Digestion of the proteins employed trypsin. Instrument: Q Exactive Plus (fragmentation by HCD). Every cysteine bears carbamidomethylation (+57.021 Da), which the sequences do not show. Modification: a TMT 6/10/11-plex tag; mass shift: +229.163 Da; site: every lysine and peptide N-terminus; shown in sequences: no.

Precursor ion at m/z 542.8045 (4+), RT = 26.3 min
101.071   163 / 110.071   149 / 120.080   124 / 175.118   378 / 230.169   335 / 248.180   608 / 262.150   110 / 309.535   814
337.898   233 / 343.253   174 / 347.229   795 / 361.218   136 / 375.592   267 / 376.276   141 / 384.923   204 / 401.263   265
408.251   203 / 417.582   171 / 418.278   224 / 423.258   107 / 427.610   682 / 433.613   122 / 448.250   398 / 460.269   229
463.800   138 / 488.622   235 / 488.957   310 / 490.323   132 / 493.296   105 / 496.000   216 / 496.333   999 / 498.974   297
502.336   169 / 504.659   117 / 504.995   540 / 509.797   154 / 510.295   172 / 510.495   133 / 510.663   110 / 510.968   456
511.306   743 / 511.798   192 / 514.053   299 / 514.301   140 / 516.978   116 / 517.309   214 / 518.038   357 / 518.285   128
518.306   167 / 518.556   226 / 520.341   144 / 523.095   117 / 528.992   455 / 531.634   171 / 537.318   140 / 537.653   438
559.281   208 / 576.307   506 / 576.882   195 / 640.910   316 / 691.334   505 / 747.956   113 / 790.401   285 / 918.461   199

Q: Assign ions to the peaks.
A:
Q immonium 101.07
y1+ 175.12
intact tag 230.17
y3+ 361.22
b6+++ 417.58
y4+ 448.25
b7+++ 460.27
b4-H3PO4++ 463.80
b8+++ 493.30
precursor-H3PO4++++ 518.31
precursor-H3PO4++++ iso1 518.56
b5-H3PO4++ 520.34
b9+++ 531.63
y5-NH3+ 559.28
y5+ 576.31
b6-H3PO4++ 576.88
b7-H3PO4++ 640.91
y6+ 691.33
b9-H3PO4++ 747.96
y7+ 790.40
y8+ 918.46

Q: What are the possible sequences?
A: {"RKNS(ph)LLQVDQSSVR": 0.99}